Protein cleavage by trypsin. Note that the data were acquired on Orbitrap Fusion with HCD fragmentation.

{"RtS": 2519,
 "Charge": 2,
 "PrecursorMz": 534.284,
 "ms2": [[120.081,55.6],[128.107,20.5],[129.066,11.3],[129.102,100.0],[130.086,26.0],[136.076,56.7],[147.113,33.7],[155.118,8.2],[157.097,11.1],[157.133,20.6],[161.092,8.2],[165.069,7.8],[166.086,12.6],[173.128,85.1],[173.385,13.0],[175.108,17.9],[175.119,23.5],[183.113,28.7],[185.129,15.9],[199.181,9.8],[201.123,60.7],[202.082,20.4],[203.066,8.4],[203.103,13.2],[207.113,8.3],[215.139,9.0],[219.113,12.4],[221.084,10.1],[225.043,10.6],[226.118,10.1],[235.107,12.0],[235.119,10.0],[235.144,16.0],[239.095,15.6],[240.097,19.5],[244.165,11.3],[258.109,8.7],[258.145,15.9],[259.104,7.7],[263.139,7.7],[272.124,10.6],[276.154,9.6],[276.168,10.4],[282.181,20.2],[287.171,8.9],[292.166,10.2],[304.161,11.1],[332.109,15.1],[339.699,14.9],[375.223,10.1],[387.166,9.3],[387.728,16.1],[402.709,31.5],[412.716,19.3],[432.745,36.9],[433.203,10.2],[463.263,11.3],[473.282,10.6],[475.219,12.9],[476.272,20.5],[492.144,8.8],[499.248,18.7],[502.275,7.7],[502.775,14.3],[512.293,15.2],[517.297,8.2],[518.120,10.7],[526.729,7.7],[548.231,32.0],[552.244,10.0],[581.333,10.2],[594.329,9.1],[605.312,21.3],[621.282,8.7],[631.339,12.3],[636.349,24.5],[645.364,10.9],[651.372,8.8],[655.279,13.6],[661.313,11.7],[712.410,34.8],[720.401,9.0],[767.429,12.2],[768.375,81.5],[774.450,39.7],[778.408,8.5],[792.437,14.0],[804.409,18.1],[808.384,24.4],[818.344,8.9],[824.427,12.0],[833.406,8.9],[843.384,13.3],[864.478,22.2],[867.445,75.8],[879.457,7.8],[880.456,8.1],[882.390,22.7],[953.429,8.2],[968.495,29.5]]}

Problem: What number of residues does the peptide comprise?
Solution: 9 residues in total.

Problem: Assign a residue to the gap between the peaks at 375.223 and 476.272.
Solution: They sit 101.049 apart, and that matches threonine (T) (residue mass 101.048).

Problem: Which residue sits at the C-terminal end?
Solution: Lysine (K)

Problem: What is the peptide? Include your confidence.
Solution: VTVYETVQ(deam)K (almost certain, 99%)

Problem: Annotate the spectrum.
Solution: y1-H2O (129.102), y1-NH3 (130.086), Y immonium (136.076), y1 (147.113), a2 (173.128), b2-H2O (183.113), b2 (201.123), y2-H2O (258.145), y2 (276.154), b3-H2O (282.181), y3 (375.223), y4 (476.272), y5 (605.312), y6 (768.375), y7 (867.445), y8 (968.495)